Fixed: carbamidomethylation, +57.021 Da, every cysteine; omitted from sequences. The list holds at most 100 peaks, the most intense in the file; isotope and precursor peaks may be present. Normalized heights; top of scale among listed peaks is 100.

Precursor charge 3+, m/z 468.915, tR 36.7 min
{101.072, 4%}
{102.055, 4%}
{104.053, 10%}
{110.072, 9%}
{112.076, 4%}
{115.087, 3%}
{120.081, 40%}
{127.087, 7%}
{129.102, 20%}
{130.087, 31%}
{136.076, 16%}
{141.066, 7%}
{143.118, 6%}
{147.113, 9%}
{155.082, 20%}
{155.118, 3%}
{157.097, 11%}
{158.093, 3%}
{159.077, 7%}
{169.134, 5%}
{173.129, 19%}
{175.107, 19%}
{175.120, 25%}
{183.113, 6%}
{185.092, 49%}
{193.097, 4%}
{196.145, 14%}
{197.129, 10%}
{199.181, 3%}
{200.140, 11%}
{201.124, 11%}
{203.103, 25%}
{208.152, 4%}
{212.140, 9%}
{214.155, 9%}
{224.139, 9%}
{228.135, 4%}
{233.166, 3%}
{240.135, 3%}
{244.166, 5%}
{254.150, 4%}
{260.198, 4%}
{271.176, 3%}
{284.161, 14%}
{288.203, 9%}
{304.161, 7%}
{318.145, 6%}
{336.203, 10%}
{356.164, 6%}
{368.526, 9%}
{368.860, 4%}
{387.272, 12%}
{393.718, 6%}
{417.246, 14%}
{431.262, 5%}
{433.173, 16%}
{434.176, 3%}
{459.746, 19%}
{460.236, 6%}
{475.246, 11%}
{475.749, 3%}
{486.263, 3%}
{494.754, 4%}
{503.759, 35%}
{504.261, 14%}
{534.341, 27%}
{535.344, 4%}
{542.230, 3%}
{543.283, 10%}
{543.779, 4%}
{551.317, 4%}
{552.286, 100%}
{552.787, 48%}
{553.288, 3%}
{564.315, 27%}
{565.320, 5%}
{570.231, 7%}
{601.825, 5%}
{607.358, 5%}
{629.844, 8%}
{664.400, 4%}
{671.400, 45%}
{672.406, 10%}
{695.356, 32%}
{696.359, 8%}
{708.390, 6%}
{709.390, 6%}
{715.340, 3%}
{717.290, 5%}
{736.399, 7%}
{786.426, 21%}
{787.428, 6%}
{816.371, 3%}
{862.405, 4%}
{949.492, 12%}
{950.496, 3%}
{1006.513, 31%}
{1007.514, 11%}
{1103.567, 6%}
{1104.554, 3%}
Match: TTVPGYDHFVLR (confidence 99%)
PTMs: none | Calculated monoisotopic mass: 1403.7197 Da | Order not shown by the fragments: none
Matched peaks: imm(H) at 110.07 | imm(F) at 120.08 | internal-PG-CO at 127.09 | imm(Y) at 136.08 | internal-PG at 155.08 | y1-NH3 at 158.09 | internal-VP-CO at 169.13 | internal-TV-CO at 173.13 | a2 at 175.11 | y1 at 175.12 | internal-TV-H2O at 183.11 | b2-H2O at 185.09 | internal-VP at 197.13 | internal-TV at 201.12 | b2 at 203.10 | internal-VPG at 254.15 | y2-NH3 at 271.18 | b3-H2O at 284.16 | y2 at 288.20 | internal-PGY at 318.15 | y5++ at 336.20 | y9+++ at 368.53 | y9+++ M+1 at 368.86 | y3 at 387.27 | y6++ at 393.72 | internal-PGYD at 433.17 | internal-PGYD M+1 at 434.18 | y7++ at 475.25 | y7++ M+1 at 475.75 | y8-H2O++ at 494.75 | y8++ at 503.76 | y8++ M+1 at 504.26 | y4 at 534.34 | y4 M+1 at 535.34 | y9-H2O++ at 543.28 | y9++ at 552.29 | y9++ M+1 at 552.79 | y9++ M+2 at 553.29 | internal-PGYDH at 570.23 | y10++ at 601.83 | y5 at 671.40 | y5 M+1 at 672.41 | y6 at 786.43 | y6 M+1 at 787.43 | y7 at 949.49 | y7 M+1 at 950.50 | y8 at 1006.51 | y8 M+1 at 1007.51 | y9 at 1103.57

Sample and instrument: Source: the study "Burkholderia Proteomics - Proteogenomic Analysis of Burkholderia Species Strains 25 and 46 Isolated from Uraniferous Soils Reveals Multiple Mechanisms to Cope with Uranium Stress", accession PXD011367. The sample originates from Burkholderia sp. H5.7(2011). Sample details: strain: SRS-46; genome: SAMN08567954; material: cells; treatment: uranyl nitrate; dose: 1000 µM uranium; time: 1 day; medium: 4 M medium with 0.04% yeast extract. The protease here was trypsin. Measured on Q Exactive.